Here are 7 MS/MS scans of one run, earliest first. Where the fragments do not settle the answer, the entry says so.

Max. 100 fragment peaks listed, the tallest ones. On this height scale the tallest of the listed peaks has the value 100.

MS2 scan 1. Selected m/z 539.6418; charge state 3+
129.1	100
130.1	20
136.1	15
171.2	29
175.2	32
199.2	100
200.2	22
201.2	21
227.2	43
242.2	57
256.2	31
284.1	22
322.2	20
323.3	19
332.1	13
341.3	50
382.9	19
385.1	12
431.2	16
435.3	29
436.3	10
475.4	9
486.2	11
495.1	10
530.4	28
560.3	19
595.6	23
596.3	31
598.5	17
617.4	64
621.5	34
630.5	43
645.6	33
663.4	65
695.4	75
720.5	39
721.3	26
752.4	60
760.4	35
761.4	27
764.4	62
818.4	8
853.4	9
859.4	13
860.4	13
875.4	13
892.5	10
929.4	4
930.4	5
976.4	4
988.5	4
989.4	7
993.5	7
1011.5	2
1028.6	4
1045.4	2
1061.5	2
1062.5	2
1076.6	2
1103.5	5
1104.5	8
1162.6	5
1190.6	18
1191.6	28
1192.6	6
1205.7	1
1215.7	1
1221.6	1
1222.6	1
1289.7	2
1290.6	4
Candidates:
  LKVPGETQTGK[Carbamyl]LFR (strong, 90%)
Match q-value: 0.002 | Order not fixed by the main ion series: P4-T7
What each peak is: 663.4: y5; 764.4: y6; 752.4: y13++; 242.2: b2; 341.3: b3; 175.2: y1; 171.2: b3++; 435.3: y3; 322.2: y2; 382.9: y6++; 332.1: y8+++ or y5++; 892.5: y7; 436.3: y3 iso1; 853.4: b8; 1162.6: y10-NH3; 976.4: y8-NH3; 1011.5: b10

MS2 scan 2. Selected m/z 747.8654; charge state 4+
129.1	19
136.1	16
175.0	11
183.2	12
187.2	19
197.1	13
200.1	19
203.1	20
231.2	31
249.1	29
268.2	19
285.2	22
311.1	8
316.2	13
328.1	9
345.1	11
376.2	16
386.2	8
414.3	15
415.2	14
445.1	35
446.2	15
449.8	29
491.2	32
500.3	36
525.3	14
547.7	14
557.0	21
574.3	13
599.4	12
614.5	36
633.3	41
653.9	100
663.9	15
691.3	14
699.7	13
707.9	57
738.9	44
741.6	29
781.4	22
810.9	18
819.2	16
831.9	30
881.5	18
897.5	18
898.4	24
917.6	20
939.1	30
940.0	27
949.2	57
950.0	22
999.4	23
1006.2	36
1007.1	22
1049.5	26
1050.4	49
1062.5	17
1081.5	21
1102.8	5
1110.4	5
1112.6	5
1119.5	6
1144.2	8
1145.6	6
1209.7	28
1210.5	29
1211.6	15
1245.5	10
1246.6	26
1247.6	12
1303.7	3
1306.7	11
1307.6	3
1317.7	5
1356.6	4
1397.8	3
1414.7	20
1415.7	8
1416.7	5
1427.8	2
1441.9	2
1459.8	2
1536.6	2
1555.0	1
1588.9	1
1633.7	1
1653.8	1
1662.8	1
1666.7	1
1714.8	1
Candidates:
  [Acetyl]-GHKAGEEFTIDVTFPEEYHAENLKGK (very weak, 30%)
  GHK[Acetyl]AGEEFTIDVTFPEEYHAENLKGK (very weak, 25%)
Positional isomers that this scan does not fully resolve.
What each peak is under the best match: 707.9: y12++; 614.5: b11++; 500.3: b9++; 445.1: y4; 831.9: y14++; 939.1: y16++; 1210.5: b11-NH3; 449.8: b8++; 898.4: b8; 999.4: b9; 781.4: y13++; 557.0: b10++; 1414.7: y12; 129.1: y1-H2O; 881.5: y15++; 810.9: b21+++; 136.1: imm(Y); 376.2: b7++; 663.9: b12++; 1211.6: b11-NH3 iso1; 183.2: b3++; 1415.7: y12 iso1; 1119.5: y19++; 1112.6: b10; 1317.7: y11; 1110.4: y19-H2O++; 1303.7: y23-H2O++; 1397.8: y12-NH3; 1662.8: y14

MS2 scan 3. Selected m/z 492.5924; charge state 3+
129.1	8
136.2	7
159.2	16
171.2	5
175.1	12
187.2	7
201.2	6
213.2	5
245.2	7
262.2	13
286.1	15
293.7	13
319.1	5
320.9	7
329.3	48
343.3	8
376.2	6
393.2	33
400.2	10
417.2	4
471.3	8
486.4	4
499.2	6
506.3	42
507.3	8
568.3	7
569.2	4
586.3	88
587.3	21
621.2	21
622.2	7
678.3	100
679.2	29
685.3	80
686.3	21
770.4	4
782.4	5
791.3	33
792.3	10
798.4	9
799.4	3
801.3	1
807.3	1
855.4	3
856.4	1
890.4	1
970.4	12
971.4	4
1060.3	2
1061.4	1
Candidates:
  SVRQDVLGDLMSR (very strong, 99%)
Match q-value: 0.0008 | Order not fixed by the main ion series: S1-V2, R3-Q4
What each peak is: 678.3: y6; 586.3: b5; 685.3: b6; 506.3: y4; 791.3: y7; 393.2: y3; 679.2: y6 iso1; 587.3: b5 iso1; 686.3: b6 iso1; 621.2: y5; 159.2: a2; 262.2: y2; 293.7: b5++; 970.4: b9; 175.1: y1; 792.3: y7 iso1; 798.4: b7; 507.3: y4 iso1; 471.3: b4; 245.2: y2-NH3; 187.2: b2; 622.2: y5 iso1; 568.3: b5-H2O; 376.2: y3-NH3; 971.4: b9 iso1; 799.4: b7 iso1; 855.4: b8; 856.4: b8 iso1; 890.4: y8

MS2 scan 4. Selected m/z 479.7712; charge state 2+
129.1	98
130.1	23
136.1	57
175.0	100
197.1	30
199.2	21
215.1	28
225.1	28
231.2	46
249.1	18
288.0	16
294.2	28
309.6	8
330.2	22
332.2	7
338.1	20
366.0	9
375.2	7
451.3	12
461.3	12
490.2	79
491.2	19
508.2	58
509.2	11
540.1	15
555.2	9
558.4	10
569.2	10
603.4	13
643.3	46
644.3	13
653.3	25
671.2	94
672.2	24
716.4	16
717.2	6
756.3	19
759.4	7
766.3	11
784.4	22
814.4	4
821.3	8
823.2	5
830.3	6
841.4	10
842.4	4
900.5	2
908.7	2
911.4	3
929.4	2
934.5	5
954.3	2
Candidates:
  HSLLGYLGV (strong, 90%)
  HSLGLYLGV (very weak, 5%)
The order of two neighbouring residues is in doubt.
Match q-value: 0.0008 | Order not fixed by the main ion series: G5-Y6
What each peak is under the best match: 175.0: y2; 671.2: b6; 490.2: b5-H2O; 508.2: y5; 136.1: imm(Y); 197.1: a2; 225.1: b2; 653.3: b6-H2O; 672.2: b6 iso1; 784.4: b7; 338.1: b3; 491.2: b5-H2O iso1; 716.4: y7-H2O; 288.0: y3; 451.3: y4 or b4; 509.2: y5 iso1; 766.3: b7-H2O; 841.4: b8; 821.3: y8; 717.2: y7-H2O iso1; 823.2: b8-H2O; 842.4: b8 iso1

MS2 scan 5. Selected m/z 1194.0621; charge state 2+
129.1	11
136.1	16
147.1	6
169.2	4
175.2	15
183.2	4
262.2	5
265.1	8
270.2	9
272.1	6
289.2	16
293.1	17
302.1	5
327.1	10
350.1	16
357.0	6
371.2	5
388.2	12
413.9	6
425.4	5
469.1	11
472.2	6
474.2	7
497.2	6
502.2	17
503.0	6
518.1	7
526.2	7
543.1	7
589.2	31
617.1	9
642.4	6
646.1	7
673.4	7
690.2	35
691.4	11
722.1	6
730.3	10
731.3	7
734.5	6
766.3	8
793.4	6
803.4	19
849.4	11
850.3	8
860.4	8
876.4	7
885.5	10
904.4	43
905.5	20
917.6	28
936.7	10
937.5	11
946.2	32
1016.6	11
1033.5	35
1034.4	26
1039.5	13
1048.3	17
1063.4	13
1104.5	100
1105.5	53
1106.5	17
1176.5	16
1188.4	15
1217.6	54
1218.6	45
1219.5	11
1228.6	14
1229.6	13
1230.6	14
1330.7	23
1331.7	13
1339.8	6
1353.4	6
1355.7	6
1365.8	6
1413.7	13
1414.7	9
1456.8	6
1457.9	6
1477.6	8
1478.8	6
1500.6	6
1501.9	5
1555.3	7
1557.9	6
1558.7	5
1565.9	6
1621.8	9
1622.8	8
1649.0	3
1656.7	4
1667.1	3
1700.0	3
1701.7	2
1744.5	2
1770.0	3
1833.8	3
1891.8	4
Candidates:
  YEGFGPN[Deamidated]GSM[Oxidation]IIAETLTSNVNR (strong, 90%)
Order not fixed by the main ion series: Y1-E2, P6-N7, G8-S9
What each peak is: 1104.5: y10; 1217.6: y11; 1105.5: y10 iso1; 1218.6: y11 iso1; 904.4: y8; 1033.5: y9; 690.2: y6; 946.2: y18++; 589.2: y5; 917.6: y17++; 1034.4: y9 iso1; 1330.7: y12; 905.5: y8 iso1; 803.4: y7; 293.1: b2; 1048.3: y20++; 502.2: y4; 350.1: b3; 289.2: y2; 175.2: y1; 1331.7: y12 iso1; 388.2: y3; 691.4: y6 iso1; 469.1: a4; 730.3: y13-H2O++; 1621.8: y15; 1622.8: y15 iso1; 766.3: b7; 265.1: a2; 1477.6: y13; 673.4: y6-NH3; 526.2: a5; 272.1: y2-NH3; 503.0: y4 iso1; 1478.8: y13 iso1; 497.2: b4; 371.2: y3-NH3; 1833.8: y17

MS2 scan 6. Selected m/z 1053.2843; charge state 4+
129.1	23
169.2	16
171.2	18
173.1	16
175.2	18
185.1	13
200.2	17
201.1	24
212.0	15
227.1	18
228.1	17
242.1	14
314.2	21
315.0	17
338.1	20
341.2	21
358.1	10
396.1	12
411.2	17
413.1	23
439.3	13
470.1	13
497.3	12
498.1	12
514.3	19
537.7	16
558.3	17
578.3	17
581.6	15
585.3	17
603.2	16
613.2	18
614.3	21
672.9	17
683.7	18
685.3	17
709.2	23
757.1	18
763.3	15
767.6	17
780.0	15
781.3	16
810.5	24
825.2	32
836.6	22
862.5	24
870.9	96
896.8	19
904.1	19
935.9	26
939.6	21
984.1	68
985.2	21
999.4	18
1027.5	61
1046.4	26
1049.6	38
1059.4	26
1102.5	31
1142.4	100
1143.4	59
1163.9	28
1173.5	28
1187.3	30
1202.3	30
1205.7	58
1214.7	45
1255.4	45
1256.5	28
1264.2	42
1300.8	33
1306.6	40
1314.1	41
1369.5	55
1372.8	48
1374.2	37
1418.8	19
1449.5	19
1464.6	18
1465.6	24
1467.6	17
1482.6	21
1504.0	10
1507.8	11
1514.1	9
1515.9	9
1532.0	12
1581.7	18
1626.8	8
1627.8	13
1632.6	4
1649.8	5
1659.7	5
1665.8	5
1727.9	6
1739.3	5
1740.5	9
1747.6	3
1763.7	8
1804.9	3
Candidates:
  LSNAQVIDVTKMPNN[Deamidated]GRVIFGATVTVLNLDSDEEQTYR isolated at M+1 (moderate, 70%)
  LSNAQVIDVTKMPN[Deamidated]NGRVIFGATVTVLNLDSDEEQTYR isolated at M+1 (very weak, 15%)
What each peak is under the best match: 1142.4: y9; 1027.5: y8; 1143.4: y9 iso1; 1205.7: b23-H2O++; 1369.5: y11; 1255.4: y10; 1214.7: b23++; 1300.8: b12; 825.2: y6; 1256.5: y10 iso1; 1465.6: y12-NH3; 201.1: b2; 1482.6: y12; 338.1: y2; 514.3: b5 or y8++; 613.2: b6; 175.2: y1; 1581.7: y13; 1464.6: y12-H2O; 585.3: b11++ or a6; 173.1: a2; 439.3: y3; 497.3: b5-NH3; 1626.8: b15; 1763.7: y15-H2O

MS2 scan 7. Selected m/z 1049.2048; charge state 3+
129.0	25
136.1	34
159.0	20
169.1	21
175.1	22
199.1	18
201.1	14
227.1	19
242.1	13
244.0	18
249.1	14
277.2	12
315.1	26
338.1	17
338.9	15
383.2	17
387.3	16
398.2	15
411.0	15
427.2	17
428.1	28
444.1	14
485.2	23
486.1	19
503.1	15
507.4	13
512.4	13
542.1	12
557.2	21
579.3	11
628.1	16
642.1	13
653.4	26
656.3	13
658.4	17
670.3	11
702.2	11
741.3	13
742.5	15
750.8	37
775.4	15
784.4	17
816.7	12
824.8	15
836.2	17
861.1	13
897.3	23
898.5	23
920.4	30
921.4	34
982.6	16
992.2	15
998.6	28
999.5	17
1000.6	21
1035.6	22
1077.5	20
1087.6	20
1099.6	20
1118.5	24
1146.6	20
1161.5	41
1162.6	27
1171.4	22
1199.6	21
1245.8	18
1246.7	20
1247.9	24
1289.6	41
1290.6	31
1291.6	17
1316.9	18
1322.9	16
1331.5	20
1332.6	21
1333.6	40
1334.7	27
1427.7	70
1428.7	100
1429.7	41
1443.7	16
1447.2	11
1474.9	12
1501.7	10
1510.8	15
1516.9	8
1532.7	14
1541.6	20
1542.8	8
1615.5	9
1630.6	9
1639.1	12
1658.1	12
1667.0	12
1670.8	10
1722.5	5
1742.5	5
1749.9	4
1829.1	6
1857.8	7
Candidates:
  IYDQMLRPEWPALGSVQYTIQK[Carbamyl]FYR (strong, 90%)
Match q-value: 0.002 | Order not fixed by the main ion series: D3-R7, P8-E9, P11-A12, S15-V16
What each peak is: 1161.5: y8; 1289.6: y9; 750.8: b12++; 136.1: imm(Y); 1290.6: y9 iso1; 920.4: b7; 998.6: y7; 1162.6: y8 iso1; 1118.5: a9; 485.2: y3; 897.3: y6; 175.1: y1; 1332.6: b10; 1000.6: y16++; 1146.6: b9; 159.0: imm(W); 1245.8: b21++; 999.5: y7 iso1; 338.1: y2; 784.4: y5; 503.1: b4-NH3; 249.1: a2; 1532.7: y12; 656.3: y4; 277.2: b2; 1670.8: b14; 1516.9: y24++

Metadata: Protease: trypsin. Mass spectrometer Orbitrap Fusion, fragmentation HCD. Low-resolution MS/MS; allow 0.5 m/z on fragment masses.